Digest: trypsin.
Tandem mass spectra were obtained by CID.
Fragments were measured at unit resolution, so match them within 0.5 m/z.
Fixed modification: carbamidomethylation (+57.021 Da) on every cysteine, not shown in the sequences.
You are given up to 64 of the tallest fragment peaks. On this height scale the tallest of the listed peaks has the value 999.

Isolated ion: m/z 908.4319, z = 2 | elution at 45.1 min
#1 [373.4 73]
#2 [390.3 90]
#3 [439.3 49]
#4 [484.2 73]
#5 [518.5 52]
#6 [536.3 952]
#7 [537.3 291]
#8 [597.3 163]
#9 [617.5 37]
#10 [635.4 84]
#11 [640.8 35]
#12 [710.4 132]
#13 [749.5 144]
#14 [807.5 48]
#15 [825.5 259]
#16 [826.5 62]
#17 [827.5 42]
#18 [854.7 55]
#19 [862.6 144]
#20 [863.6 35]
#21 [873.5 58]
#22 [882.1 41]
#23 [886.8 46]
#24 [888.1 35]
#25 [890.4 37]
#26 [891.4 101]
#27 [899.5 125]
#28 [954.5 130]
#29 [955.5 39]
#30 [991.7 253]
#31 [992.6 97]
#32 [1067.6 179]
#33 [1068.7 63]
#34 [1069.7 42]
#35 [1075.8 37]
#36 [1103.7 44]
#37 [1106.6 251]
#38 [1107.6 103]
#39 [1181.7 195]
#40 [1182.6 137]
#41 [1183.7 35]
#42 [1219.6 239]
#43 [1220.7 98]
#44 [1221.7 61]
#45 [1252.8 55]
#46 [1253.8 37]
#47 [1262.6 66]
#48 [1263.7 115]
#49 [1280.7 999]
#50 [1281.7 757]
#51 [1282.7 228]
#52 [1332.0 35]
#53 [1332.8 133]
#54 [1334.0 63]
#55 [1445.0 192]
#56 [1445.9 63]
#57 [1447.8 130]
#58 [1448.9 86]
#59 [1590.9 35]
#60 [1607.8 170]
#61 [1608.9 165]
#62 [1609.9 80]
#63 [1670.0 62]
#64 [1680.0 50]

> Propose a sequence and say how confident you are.
HACDILDELNVPYEK, probability 0.99

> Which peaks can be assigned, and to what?
b11 at 1280.7, y4 at 536.3, b11 isotope at 1281.7, y4 isotope at 537.3, b7 at 825.5, y8 at 991.7, y9 at 1106.6, y10 at 1219.6, b10 at 1181.7, b9 at 1067.6, y13 at 1607.8, y13 isotope at 1608.9, b5 at 597.3, y6 at 749.5, y7 at 862.6, b10 isotope at 1182.6, y11 at 1332.8, b6 at 710.4, y12 at 1447.8, b8 at 954.5, precursor-H2O^2+ at 899.5, b11-NH3 at 1263.7, y9 isotope at 1107.6, y10 isotope at 1220.7, y8 isotope at 992.6, y12 isotope at 1448.9, y5 at 635.4, b4 at 484.2, b11-H2O at 1262.6, b9 isotope at 1068.7, y11 isotope at 1334.0, b7 isotope at 826.5, b14 at 1670.0, y4-H2O at 518.5, y3 at 439.3, b7-H2O at 807.5, b8 isotope at 955.5, y5-H2O at 617.5, y13-NH3 at 1590.9, y7 isotope at 863.6